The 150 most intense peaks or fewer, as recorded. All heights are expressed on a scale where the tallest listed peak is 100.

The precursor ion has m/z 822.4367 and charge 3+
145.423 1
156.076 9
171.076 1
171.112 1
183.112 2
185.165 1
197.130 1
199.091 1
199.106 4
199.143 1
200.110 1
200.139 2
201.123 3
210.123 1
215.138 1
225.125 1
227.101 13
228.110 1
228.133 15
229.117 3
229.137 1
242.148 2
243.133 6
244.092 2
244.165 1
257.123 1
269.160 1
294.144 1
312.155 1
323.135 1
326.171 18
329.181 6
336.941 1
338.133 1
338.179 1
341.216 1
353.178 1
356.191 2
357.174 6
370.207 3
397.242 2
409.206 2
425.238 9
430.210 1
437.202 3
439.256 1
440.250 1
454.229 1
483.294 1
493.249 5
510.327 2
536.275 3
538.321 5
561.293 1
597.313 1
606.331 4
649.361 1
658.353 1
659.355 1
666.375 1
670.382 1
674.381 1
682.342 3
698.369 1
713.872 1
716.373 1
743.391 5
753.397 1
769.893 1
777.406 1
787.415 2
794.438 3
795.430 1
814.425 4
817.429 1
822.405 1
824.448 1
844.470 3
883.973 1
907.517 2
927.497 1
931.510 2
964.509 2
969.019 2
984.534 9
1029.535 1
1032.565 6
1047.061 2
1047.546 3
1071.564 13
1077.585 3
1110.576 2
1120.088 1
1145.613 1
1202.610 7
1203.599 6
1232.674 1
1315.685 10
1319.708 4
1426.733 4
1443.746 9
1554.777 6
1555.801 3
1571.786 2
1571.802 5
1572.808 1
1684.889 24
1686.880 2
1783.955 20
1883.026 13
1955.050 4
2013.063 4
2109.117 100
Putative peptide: GGLEPEVVLQQLMSGLAHLHSLH
ID confidence: confident
Other possibilities: -
PTMs: none; Molecular formula: C109H177N31O32S; Precursor error: -0.6 ppm; Backbone bonds with an ion: 19 of 22; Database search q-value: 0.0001; Protein match: Serine/threonine-protein kinase/endoribonuclease IRE2 (ERN2, Q76MJ5); Taxon: Homo sapiens; Observed mass: 2464.288 Da; Termini: one end was not made by the enzyme
Matched peaks: 156.08 [y1] | 269.16 [y2] | 356.19 [y3] | 493.25 [y4] | 606.33 [y5] | 743.39 [y6] | 814.43 [y7] | 984.53 [y9] | 1071.56 [y10] | 1202.61 [y11] | 1315.69 [y12] | 658.35 [y12(2+)] | 1443.75 [y13] | 1571.80 [y14] | 1684.89 [y15] | 1783.96 [y16] | 1883.03 [y17] | 2109.12 [y19] | 228.13 [b3] | 357.17 [b4] | 454.23 [b5] | 682.34 [b7] | 338.18 [y3-H2O] | 1554.78 [y14-NH3] | 777.41 [y14-H2O(2+)] | 883.97 [y16-NH3(2+)] | 1110.58 [y20-H2O(2+)] | 210.12 [b3-H2O] | 200.14 [a3] | 329.18 [a4] | 171.11 [int GL] | 183.11 [int SL-H2O] | 199.11 [int EP-CO] | 199.14 [int VV] | 201.12 [int SL] | 215.14 [int LE-CO] | 227.10 [int EP] | 229.12 [int EV] | 242.15 [int LQ] | 243.13 [int LE] | 257.12 [int QQ] | 326.17 [int PEV] | 341.22 [int VLQ] | 370.21 [int LQQ] | 425.24 [int PEVV] | 483.29 [int LQQL] | 538.32 [int PEVVL] | 666.38 [int PEVVLQ] | 200.11 [int EP-CO M+1] | 229.14 [b3 M+1] | 1572.81 [y14 M+1]

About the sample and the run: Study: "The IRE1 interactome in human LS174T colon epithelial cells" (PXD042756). Species of origin: Homo sapiens. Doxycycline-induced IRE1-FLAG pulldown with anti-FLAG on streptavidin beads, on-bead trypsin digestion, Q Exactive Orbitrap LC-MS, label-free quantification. Recorded for this sample: strain: LS174T; material: colon epithelial cell line. Protease used: trypsin. The mass spectrometer used for acquisition was Q Exactive. Fragment peaks have been charge-reduced to 1+ wherever their charge could be determined.